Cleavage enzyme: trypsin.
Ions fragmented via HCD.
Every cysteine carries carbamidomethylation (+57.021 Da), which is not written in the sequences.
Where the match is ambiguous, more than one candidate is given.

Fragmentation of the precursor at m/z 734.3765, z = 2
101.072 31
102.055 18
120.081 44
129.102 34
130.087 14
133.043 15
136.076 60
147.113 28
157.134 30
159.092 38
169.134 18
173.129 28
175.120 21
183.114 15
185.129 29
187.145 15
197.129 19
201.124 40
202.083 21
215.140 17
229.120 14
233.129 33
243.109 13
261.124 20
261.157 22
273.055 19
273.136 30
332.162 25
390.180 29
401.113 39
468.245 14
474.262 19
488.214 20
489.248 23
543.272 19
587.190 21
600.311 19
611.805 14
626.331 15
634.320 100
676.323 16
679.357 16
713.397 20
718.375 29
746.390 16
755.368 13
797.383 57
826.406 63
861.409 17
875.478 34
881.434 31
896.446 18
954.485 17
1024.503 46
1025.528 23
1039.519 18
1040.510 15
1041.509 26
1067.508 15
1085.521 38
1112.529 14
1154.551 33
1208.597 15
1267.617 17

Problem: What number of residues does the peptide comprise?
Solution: Its length is 13 residues.

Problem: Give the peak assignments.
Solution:
m/z 147.113: y1 +K
m/z 626.331: y5
m/z 755.368: y6 +E
m/z 826.406: y7 +A
m/z 1039.519: y9 +NV
m/z 1154.551: y10 +D
m/z 1267.617: y11 +I
m/z 634.320: y11^2
m/z 201.124: b2 +VT
m/z 543.272: b5 +IDN
m/z 129.102: y1-H2O
m/z 130.087: y1-NH3
m/z 676.323: y12-NH3^2
m/z 183.114: b2-H2O
m/z 896.446: b9-NH3
m/z 173.129: a2
m/z 102.055: imm(E)
m/z 120.081: imm(F)

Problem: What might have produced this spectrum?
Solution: VTIDNVAEANFFK (99%)

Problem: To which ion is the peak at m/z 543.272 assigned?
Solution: The peak at m/z 543.272 belongs to b5, i.e. the first 5 residues (VTIDN), charge 1+.